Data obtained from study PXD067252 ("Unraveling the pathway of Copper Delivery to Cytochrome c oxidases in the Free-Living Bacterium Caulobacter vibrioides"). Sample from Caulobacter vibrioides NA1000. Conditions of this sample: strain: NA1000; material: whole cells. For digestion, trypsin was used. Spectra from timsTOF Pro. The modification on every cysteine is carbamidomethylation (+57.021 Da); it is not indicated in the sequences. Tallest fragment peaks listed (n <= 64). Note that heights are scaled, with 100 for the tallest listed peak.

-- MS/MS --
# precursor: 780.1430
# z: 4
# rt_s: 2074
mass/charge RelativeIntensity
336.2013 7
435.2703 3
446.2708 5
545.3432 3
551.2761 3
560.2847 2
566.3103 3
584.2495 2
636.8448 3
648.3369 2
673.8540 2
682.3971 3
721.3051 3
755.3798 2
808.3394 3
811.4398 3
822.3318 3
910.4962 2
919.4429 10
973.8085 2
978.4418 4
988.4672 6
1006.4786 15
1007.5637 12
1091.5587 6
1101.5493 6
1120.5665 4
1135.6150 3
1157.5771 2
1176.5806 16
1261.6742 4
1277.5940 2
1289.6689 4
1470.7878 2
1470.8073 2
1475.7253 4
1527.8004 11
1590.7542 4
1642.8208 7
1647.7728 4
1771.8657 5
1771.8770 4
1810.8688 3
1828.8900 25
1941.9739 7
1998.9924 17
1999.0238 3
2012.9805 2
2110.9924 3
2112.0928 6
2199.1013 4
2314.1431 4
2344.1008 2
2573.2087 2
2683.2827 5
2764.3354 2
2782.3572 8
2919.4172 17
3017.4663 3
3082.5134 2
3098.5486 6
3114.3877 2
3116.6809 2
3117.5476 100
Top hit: VVHVMTHDSIGLGEDGPTHQPVEHVASLR (0.99)
Error: -1.0 ppm; Matched intensity: 88%; Cleavages seen: 23 of 28; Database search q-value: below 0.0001; Protein: Transketolase (CCNA_03735, A0A0H3CFS6); Protein positions: 449-477; Taxon: Caulobacter vibrioides
Labelled peaks: {"336.2013": "b3", "435.2703": "b4", "446.2708": "y4", "545.3432": "y5", "551.2761": "b10-H2O++", "560.2847": "b10++", "566.3103": "b5", "636.8448": "y11++", "673.8540": "b13++", "682.3971": "y6", "755.3798": "y28++++", "811.4398": "y7", "910.4962": "y8", "919.4429": "b8", "973.8085": "y27+++", "988.4672": "b9-H2O", "1006.4786": "b9", "1007.5637": "y9", "1091.5587": "y21-NH3++", "1101.5493": "b10-H2O", "1135.6150": "y10", "1157.5771": "y22++", "1176.5806": "b11", "1261.6742": "a12", "1289.6689": "b12", "1470.7878": "y13", "1475.7253": "b14", "1527.8004": "y14", "1590.7542": "b15", "1642.8208": "y15", "1647.7728": "b16", "1771.8770": "y16", "1810.8688": "y17-H2O", "1828.8900": "y17", "1941.9739": "y18", "1998.9924": "y19", "2110.9924": "b20", "2112.0928": "y20", "2199.1013": "y21", "2314.1431": "y22", "2573.2087": "b24", "2683.2827": "y25", "2764.3354": "y26-H2O", "2782.3572": "y26", "2919.4172": "y27", "3117.5476": "parent"}